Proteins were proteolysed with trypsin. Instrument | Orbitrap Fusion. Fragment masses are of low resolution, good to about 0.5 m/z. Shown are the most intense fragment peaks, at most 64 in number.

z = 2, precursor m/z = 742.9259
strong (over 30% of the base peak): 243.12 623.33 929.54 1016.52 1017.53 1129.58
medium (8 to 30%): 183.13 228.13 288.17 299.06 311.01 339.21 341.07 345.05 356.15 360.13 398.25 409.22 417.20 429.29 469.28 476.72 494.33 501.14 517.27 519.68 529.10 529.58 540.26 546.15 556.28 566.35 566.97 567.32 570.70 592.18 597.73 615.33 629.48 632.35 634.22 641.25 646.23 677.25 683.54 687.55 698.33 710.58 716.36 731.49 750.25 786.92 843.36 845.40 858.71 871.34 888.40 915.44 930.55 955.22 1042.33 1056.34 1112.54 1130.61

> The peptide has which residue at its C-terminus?
Lysine (K).

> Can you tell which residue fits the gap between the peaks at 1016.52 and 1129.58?
The distance between the peaks is 113.06, which fits the residue mass of leucine or isoleucine (L/I), 113.08.

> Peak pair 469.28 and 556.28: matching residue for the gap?
A residue mass of 87.03, that of serine (S), matches the observed gap of 87.00.

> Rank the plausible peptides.
INQLSPTVSEIRK (near certain)

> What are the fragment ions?
- y5+, 632.35
- y6+ +V, 731.49
- y8+ +PT, 929.54
- y9+ +S, 1016.52
- y10+ +L, 1129.58
- y11++ +Q, 629.48
- b2+ +IN, 228.13
- b3+ +Q, 356.15
- b4+ +L, 469.28
- b5+ +S, 556.28
- y3-H2O+, 398.25
- y5-NH3+, 615.33
- b3-NH3+, 339.21
- y8+ M+1, 930.55
- y9+ M+1, 1017.53
- y10+ M+1, 1130.61

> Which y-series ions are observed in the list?
y5, y6, y8, y9, y10 and y11.

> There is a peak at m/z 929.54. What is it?
The peak at m/z 929.54 is the ion y8+, which here means the last 8 residues (PTVSEIRK), charge 1+.

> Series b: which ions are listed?
b2, b3, b4 and b5.